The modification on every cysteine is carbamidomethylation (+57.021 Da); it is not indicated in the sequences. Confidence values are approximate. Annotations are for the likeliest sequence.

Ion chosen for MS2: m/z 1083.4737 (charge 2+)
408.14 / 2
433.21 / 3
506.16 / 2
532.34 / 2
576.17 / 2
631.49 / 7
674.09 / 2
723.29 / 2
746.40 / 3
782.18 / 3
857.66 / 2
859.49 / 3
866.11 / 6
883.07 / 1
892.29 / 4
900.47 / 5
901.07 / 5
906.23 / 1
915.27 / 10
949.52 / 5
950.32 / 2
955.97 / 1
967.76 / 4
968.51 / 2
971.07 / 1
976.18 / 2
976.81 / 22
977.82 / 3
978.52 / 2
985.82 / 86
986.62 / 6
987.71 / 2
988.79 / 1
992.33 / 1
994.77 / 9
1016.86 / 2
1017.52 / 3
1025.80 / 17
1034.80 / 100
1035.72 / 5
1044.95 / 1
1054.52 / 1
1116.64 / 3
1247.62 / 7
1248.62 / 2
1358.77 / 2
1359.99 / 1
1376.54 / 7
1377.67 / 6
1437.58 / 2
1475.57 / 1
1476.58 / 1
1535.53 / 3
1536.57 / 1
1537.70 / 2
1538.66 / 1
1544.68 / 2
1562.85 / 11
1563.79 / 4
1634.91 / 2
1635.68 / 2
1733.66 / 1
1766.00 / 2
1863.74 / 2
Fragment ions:
ion	m/z
y3 +EER	433.21
y4 +V	532.34
y5 +V	631.49
y6 +D	746.40
y7 +L	859.49
y9 +EK	1116.64
y10 +M	1247.62
y13 +SVE	1562.85
y13(2+)	782.18
y15(2+) +S(ph)V	915.27
b13	1535.53
y15-H3PO4(2+)	866.11
y16-H3PO4(2+)	949.52
b5-H3PO4	506.16
b13-H3PO4	1437.58
prec-H3PO4(2+)	1034.80
y10 isotope	1248.62
b13 isotope	1536.57
y13 isotope	1563.79
Top candidate: LGS(ph)S(ph)VSVEMEKLDVVEER, high, 95%
Modified residues: phosphorylation on S3 and phosphorylation on S4
Elemental formula: C84H146N22O38P2S
Theoretical neutral mass: 2164.9364 Da
Matched intensity: 43%
Backbone bonds with an ion: 9 of 17
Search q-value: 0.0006
Measured neutral mass: 2164.933 Da
Order not fixed by the main ion series: L1-S3, S4-V5, S6-E8, E10-K11, E16-R18

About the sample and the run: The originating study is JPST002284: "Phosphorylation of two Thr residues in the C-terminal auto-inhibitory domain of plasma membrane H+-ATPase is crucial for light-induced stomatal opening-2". The sample originates from Arabidopsis thaliana. The sample: material: guard cell protoplasts; extract: phosphopeptide enrichment (HAMMOC titania). Digestion of the proteins employed trypsin. The spectra were recorded on LTQ Orbitrap. MS2 resolution: low (0.5 m/z tolerance).